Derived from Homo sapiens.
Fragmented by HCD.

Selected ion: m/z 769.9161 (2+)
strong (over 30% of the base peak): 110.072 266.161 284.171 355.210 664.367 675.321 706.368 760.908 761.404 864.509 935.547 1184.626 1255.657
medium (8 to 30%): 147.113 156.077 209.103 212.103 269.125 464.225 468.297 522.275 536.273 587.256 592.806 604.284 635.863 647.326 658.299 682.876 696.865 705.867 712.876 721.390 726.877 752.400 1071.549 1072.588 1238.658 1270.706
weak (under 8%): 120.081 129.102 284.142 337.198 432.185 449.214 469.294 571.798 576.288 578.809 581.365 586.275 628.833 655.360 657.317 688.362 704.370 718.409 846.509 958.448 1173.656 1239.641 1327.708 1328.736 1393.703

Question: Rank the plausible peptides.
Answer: PNGPTHAPWLLAHK [firm]

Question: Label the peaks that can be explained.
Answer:
y1	147.113
y2	284.171
y3	355.210
y4	468.297
y7	864.509
y8	935.547
y10	1173.656
y11	1270.706
y11++	635.863
y12++	664.367
y13++	721.390
b2	212.103
b3	269.125
b6	604.284
b7	675.321
b9	958.448
b10	1071.549
b10++	536.273
b11	1184.626
b12	1255.657
b13++	696.865
y1-H2O	129.102
y2-H2O	266.161
y3-H2O	337.198
y12-H2O++	655.360
y13-NH3++	712.876
b5-H2O	449.214
b6-H2O	586.275
b6-NH3	587.256
b7-H2O	657.317
b7-NH3	658.299
a6	576.288
a7	647.326
precursor-H2O++	760.908
precursor-NH3++	761.404
internal-HA	209.103
internal-PW	284.142
internal-PWLLAH	718.409
immonium H	110.072